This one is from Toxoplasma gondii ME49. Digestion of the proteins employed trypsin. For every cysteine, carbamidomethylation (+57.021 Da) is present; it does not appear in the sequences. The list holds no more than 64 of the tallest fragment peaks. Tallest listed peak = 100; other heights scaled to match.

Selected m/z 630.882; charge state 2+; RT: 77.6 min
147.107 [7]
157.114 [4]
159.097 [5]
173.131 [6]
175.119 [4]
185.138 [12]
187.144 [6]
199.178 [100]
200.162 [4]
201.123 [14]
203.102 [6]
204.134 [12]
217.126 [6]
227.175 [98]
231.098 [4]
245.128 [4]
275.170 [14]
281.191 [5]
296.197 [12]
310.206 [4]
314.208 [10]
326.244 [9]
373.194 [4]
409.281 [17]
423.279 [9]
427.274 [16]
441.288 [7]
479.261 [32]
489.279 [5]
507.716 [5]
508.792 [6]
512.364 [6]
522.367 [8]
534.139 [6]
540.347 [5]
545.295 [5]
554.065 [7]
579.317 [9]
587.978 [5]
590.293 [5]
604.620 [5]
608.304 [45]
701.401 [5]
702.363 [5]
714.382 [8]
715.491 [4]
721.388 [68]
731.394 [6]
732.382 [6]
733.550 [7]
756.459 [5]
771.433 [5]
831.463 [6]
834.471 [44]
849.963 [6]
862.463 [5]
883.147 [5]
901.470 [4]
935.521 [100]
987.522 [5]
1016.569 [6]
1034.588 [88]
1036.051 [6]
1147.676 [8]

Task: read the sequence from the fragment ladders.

Precursor at m/z 630.882 and 2+, hence neutral mass 1259.749 Da.

y fragments, read from the C-terminus, starting with one water and one proton (19.018):
y2 204.134: +185.116 = a gap that could be G + K
y3 275.170: +71.036 = A
y5 479.261: +204.091 = a gap that could be F + G
y6 608.304: +129.043 = E
y7 721.388: +113.084 = L/I
y8 834.471: +113.083 = L/I
y9 935.521: +101.050 = T
y10 1034.588: +99.067 = V
y11 1147.676: +113.088 = L/I
What is left from the last y ion to MH+: 113.08 = L/I

b series | from N-terminus | start H+ (1.007):
b2 227.175: +226.168 = perhaps L/I + L/I
b3 326.244: +99.069 = V

Partial sequence: LLVTLLE<gap 204.091>A<gap 185.116>. L is written for L/I.

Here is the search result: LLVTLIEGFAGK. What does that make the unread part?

- GF: calculated 204.090, observed 204.091
- GK: calculated 185.116, observed 185.116
Whole peptide: calculated 1259.749 Da, measured 1259.749.

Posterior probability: 99%
Fragment assignments: 935.52 [y9], 199.18 [a2], 227.18 [b2], 1034.59 [y10], 721.39 [y7], 608.30 [y6], 834.47 [y8], 479.26 [y5], 409.28 [b4-H2O], 201.12 [VT internal], 275.17 [y3], 204.13 [y2], 296.20 [LVT-H2O internal], 314.21 [LVT internal], 326.24 [b3], 1147.68 [y11], 522.37 [b5-H2O], 1016.57 [y10-H2O], 508.79 [y10-H2O^2], 590.29 [y6-H2O]